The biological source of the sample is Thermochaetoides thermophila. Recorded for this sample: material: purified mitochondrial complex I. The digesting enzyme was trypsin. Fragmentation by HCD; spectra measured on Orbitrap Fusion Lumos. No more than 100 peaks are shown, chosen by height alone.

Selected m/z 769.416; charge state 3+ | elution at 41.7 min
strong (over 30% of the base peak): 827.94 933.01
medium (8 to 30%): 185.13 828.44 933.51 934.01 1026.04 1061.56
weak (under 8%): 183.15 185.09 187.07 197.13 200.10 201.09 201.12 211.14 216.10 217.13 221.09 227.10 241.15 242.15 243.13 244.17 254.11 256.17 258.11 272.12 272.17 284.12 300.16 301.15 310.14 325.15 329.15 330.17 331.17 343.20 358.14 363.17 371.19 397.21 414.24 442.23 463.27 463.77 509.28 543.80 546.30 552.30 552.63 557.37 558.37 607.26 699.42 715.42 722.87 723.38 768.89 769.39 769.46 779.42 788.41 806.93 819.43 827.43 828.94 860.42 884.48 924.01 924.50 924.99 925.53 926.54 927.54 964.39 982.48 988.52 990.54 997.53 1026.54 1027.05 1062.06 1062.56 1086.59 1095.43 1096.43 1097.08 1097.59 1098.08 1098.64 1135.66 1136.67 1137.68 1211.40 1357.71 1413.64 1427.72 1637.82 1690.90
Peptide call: IAAGEPLPLTQEEIEARIAER (99%)
Theoretical neutral mass: 2305.2278 Da
Bond coverage: 11 of 20
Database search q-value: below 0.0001
Observed mass: 2305.226 Da
Ions assigned:
mz,ion
933.01,y16^2+
827.94,y14^2+
933.51,y16^2+ isotope
1061.56,y19^2+
1026.04,y18^2+
185.13,b2
934.01,y16^2+ 2nd isotope
828.44,y14^2+ isotope
1097.08,y20^2+
1026.54,y18^2+ isotope
1062.06,y19^2+ isotope
329.15,int. AAGE
183.15,int. PL-CO
211.14,int. PL
884.48,y15^2+
997.53,y17^2+
722.87,y12^2+
828.94,y14^2+ 2nd isotope
187.07,int. GE
258.11,int. QE
819.43,y14-NH3^2+
924.50,y16-NH3^2+
256.17,b3
1062.56,y19^2+ 2nd isotope
1097.59,y20^2+ isotope
988.52,y17-H2O^2+
200.10,int. AAG
779.42,y13^2+
1027.05,y18^2+ 2nd isotope
284.12,int. GEP
442.23,b5
715.42,y6
414.24,a5
343.20,int. LTQ
397.21,int. GEPL
1086.59,y9
227.10,int. EP
201.09,int. EA
723.38,y12^2+ isotope
243.13,int. EI
924.99,y16-NH3^2+ isotope
543.80,y9^2+
1427.72,y12-NH3
924.01,y16-H2O^2+